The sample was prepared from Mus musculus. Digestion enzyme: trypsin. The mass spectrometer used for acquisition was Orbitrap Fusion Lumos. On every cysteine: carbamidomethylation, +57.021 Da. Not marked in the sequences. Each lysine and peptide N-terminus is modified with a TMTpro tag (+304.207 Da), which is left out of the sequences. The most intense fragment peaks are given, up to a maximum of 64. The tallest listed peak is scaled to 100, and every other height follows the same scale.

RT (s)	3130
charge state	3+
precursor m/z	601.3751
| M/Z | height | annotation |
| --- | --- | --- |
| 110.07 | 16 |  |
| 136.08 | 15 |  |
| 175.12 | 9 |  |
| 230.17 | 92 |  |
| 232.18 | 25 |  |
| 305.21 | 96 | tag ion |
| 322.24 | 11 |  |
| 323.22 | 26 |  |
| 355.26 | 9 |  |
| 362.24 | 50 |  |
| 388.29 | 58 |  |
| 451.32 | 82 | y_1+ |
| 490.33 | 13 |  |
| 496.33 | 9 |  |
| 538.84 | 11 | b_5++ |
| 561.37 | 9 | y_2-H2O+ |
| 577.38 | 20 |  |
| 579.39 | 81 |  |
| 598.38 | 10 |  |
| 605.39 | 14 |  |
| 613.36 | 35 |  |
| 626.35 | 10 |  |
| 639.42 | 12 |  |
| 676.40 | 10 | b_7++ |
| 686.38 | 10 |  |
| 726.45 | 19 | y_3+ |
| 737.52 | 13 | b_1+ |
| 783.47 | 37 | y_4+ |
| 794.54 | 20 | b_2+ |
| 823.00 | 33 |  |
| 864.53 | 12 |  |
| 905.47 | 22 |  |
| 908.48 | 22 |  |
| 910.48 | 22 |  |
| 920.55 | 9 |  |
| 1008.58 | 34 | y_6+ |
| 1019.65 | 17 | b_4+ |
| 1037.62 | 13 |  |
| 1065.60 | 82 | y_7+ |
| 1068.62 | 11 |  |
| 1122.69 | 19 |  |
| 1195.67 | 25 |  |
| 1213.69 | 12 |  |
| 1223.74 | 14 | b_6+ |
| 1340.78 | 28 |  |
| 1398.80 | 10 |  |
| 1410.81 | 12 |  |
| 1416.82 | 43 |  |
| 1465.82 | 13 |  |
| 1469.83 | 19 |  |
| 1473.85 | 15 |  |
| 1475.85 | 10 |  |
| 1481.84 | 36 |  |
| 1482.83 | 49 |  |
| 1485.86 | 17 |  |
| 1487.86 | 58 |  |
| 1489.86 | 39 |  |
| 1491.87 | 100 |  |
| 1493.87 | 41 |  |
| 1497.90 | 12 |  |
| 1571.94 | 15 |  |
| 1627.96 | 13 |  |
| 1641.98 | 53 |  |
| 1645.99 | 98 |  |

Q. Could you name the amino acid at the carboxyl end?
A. The residue is lysine (K).

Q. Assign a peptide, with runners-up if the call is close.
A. {"KGPQGFQK": "confident"}